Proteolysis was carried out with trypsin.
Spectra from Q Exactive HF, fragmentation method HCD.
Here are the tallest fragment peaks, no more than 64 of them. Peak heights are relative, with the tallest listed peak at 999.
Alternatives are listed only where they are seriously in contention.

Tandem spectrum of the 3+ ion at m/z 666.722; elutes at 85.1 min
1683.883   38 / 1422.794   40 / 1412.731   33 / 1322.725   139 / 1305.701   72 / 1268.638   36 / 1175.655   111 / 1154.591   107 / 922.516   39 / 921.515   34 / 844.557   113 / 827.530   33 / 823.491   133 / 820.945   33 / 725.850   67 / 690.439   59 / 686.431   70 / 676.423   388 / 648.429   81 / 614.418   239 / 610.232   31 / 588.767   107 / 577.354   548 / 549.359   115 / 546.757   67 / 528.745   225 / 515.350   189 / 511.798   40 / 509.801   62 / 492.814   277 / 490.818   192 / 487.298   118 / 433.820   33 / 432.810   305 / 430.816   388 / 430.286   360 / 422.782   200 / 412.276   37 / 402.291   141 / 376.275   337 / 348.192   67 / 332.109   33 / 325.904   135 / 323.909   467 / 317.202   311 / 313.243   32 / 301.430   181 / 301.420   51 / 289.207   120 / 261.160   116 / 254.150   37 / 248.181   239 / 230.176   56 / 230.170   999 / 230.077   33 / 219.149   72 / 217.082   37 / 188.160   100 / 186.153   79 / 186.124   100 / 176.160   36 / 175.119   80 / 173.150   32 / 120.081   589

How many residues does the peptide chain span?
A total of 13 residues.

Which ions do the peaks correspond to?
- 376.275: y1+
- 844.557: y5+
- 422.782: y5++
- 1175.655: y8+
- 1322.725: y9+
- 317.202: b1+
- 430.286: b2+
- 577.354: b3+
- 676.423: b4+
- 823.491: b5+
- 1154.591: b8+
- 1268.638: b9+
- 515.350: y2-NH3+
- 614.418: y3-NH3+
- 827.530: y5-NH3+
- 1305.701: y9-NH3+
- 412.276: b2-H2O+
- 289.207: a1+
- 402.291: a2+
- 549.359: a3+
- 648.429: a4+
- 217.082: SE internal
- 230.077: DN internal
- 261.160: LF internal
- 332.109: SED internal
- 120.081: imm. F
- 230.170: whole tag

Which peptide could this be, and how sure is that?
(+229.16)-SLFVFSEDNVVRK(+229.16)
Match confidence: very high, 99%

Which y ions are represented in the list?
y1, y5, y8 and y9.